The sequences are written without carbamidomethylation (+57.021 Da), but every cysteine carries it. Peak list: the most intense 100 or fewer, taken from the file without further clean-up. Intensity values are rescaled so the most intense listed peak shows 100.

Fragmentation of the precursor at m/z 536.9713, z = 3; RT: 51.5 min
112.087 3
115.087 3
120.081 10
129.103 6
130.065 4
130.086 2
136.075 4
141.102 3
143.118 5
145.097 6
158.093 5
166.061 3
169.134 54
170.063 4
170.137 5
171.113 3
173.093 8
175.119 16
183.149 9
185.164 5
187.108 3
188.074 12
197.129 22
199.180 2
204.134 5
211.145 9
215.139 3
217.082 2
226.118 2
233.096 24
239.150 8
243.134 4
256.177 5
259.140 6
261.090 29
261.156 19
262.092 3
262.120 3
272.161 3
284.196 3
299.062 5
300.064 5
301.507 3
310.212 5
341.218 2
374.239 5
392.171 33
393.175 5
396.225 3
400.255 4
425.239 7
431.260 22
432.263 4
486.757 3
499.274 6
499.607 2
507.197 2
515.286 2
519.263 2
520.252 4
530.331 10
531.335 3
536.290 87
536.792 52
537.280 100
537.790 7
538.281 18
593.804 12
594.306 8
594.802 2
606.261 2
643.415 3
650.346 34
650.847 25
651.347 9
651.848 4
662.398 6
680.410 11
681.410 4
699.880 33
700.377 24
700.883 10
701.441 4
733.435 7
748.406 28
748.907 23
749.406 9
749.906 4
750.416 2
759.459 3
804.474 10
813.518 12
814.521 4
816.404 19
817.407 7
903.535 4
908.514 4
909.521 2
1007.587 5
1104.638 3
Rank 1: IPVLDVRPLVDCGR, probability 0.99
Chemical formula: C70H121N21O20S
Precursor error: +6.4 ppm
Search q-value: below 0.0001
Protein: Alpha-1,4-glucan:maltose-1-phosphate maltosyltransferase (glgE, A0ABY6IEZ7)
Location: 8-21
Species: Streptomyces peucetius
Measured neutral mass: 1607.892 Da
Fragment annotation: immonium R-17 112.087, y1-17 158.093, y1 175.119, a2 183.149, y3-17^2+ 188.074, b2 211.145, b3 310.212, y3 392.171, y3 iso1 393.175, internal PVLD 425.239, y8^2+ 486.757, y13^3+ 499.274, y13^3+ iso1 499.607, y4 507.197, y10^2+ 593.804, y10^2+ iso1 594.306, y5 606.261, y11^2+ 650.346, y11^2+ iso1 650.847, y11^2+ iso2 651.347, y11^2+ iso3 651.848, internal PVLDVR 680.410, internal PVLDVR iso1 681.410, y12^2+ 699.880, y12^2+ iso1 700.377, y12^2+ iso2 700.883, y13^2+ 748.406, y13^2+ iso1 748.907, y13^2+ iso2 749.406, y13^2+ iso3 749.906, y7 816.404, y7 iso1 817.407

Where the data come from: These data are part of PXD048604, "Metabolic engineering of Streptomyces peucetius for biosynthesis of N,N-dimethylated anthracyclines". This one is from Streptomyces peucetius subsp. caesius. Biomass lysed in SDS buffer, chloroform-methanol precipitation, RapiGest, DTT/iodoacetamide, trypsin digestion, StageTip C18 desalting; nanoLC (HSS T3 C18) on Q Exactive HF, positive DDA, MaxQuant LFQ. Enzyme: trypsin. The measurements used Q Exactive HF as the mass spectrometer and HCD for fragmentation.